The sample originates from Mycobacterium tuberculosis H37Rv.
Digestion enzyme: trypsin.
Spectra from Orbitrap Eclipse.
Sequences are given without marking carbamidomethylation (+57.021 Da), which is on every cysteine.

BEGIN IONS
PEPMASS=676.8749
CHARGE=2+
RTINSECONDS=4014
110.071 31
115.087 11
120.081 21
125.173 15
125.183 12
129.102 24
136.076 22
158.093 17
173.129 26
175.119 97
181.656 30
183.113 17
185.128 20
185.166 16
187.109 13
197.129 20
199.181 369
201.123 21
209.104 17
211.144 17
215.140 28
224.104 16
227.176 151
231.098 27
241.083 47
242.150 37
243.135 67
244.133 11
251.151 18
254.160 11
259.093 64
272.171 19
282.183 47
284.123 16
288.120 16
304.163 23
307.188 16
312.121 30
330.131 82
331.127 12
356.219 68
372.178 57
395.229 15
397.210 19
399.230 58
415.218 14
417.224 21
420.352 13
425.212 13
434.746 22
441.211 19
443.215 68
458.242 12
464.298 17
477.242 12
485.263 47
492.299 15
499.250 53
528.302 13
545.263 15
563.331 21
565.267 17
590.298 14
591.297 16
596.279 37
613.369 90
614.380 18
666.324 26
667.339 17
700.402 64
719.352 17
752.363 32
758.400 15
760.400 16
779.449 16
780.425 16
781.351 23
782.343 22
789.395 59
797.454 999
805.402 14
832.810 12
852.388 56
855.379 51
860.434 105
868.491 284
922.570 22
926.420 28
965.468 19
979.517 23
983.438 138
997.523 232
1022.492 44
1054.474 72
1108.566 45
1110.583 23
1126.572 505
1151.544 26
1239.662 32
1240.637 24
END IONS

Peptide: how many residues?
12 amino acid residues.

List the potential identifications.
IIEEAPSPLVER
Probability correct: 99%
Alternative assignments: n/a

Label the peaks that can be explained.
175.119  y_1
304.163  y_2
613.369  y_5
700.402  y_6
797.454  y_7
399.230  y_7²⁺
868.491  y_8
434.746  y_8²⁺
1126.572  y_10
1239.662  y_11
227.176  b_2
356.219  b_3
485.263  b_4
158.093  y_1-NH3
779.449  y_7-H2O
780.425  y_7-NH3
979.517  y_9-H2O
1108.566  y_10-H2O
199.181  a_2
211.144  int(PL)
215.140  int(IE-CO)
231.098  int(EE-CO)
241.083  int(EE-H2O)
243.135  int(IE)
259.093  int(EE)
312.121  int(EEA-H2O)
330.131  int(EEA)
372.178  int(IEE)
395.229  int(PSPL)
443.215  int(IEEA)

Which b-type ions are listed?
b2, b3 and b4.

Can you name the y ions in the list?
y1, y2, y5, y6, y7, y8, y10 and y11.

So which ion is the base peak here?
Peak at m/z 797.454, assigned y_7: the last 7 residues (PSPLVER), charge 1+.

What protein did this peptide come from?
Biotin-dependent 3-methylcrotonyl-coenzyme A carboxylase alpha1 subunit (accA2, P71538), residues 227 to 238.